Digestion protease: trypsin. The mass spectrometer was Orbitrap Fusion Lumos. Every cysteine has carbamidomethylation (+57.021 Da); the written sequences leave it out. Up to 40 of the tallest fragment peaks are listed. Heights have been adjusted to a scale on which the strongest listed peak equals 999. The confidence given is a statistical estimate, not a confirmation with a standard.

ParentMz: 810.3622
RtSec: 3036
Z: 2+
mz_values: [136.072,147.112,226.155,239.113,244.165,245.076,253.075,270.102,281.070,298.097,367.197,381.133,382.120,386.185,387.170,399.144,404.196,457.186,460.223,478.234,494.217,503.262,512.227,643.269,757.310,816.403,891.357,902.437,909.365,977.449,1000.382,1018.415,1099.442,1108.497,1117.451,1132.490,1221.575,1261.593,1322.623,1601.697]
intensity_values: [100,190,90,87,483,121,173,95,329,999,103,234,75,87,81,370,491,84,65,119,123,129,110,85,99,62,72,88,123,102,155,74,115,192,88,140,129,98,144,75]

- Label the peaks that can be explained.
  y1 (147.112), y2-H2O (226.155), int(HT) (239.113), y2 (244.165), a2 (270.102), b2 (298.097), b3-H2O (381.133), y3-H2O (386.185), y3-NH3 (387.170), b3 (399.144), y3 (404.196), int(TIMN) (460.223), b4-H2O (494.217), y4 (503.262), b4 (512.227), b5 (643.269), b6 (757.310), y8 (977.449), b8-H2O (1000.382), b9-H2O (1099.442), y9 (1108.497), b9 (1117.451), y10 (1221.575), y11 (1322.623)

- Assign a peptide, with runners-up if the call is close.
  {"CHTIMNCTVVCPK": 0.99}

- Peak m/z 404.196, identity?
  The identity of the m/z 404.196 peak is y3: the last 3 residues (CPK), charge 1+.